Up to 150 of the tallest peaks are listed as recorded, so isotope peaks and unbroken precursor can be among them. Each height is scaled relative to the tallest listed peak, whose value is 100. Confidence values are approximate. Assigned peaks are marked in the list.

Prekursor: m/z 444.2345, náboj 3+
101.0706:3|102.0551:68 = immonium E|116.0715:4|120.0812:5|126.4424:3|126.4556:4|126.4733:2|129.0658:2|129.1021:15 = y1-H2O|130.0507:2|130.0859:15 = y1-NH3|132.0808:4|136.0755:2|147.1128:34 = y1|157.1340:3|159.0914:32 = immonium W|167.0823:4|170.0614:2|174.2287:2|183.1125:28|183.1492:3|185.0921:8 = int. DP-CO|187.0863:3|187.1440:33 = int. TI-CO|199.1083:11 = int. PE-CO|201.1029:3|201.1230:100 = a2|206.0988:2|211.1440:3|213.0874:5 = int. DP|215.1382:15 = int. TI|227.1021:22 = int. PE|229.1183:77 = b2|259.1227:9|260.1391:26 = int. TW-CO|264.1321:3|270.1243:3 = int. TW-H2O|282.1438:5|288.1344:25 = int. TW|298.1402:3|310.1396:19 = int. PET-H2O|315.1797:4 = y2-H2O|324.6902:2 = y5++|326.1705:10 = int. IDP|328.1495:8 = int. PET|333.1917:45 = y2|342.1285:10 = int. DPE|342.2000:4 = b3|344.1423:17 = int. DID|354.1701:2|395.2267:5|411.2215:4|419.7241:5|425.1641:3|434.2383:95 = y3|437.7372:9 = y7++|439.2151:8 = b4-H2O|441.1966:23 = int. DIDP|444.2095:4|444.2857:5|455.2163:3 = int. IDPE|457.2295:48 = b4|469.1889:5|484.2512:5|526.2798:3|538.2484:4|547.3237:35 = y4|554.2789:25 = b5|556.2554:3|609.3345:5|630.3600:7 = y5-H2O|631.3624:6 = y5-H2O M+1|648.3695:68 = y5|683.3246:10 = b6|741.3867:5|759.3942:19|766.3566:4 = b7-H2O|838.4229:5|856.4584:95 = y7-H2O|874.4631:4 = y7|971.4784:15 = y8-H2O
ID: LDIDPETITWK
Confidence: 99%
Alternatives: none found
PTMs: none
Chemical formula: C61H95N13O20
Calculated monoisotopic mass: 1329.6816 Da
Error: +0.0 ppm
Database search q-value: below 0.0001
Organism: Sordaria macrospora

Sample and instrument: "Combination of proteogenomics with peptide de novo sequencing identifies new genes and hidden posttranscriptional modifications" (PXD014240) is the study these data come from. The sample was obtained from Sordaria macrospora. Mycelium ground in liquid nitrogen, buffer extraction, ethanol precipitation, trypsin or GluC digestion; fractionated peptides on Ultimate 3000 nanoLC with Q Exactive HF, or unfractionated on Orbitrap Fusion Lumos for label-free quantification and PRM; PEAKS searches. Experimental condition: strain: R19027 (wild type); genotype: wild type; genome: PRJNA391581; material: mycelium; time: 7 days; medium: BMM liquid medium; method: trypsin digestion, pH 8. The digestion used trypsin.